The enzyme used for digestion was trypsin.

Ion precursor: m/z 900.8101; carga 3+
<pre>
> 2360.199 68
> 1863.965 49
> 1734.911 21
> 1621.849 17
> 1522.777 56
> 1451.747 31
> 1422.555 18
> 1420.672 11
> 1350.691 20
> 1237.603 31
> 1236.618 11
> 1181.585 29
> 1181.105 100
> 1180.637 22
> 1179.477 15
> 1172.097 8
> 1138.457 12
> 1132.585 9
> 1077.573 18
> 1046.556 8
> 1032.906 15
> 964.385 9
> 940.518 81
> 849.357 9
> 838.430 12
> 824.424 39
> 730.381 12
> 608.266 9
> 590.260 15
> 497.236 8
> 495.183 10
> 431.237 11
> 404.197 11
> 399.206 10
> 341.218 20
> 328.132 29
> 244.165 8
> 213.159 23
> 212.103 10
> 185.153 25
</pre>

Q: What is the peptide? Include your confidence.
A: IVQPGDNIELVATLC[+57.0215]HPIAVEAGQR
Certainty: high, 99%

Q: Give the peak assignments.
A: y4 431.237; y7 730.381; y9 940.518; y10 1077.573; y11 1237.603; y12 1350.691; y13 1451.747; y14 1522.777; y15 1621.849; y16 1734.911; y17 1863.965; y22 2360.199; b2 213.159; b3 341.218; y22-17^2+ 1172.097; int(PGDNI) 497.236

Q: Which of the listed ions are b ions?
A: b2 and b3.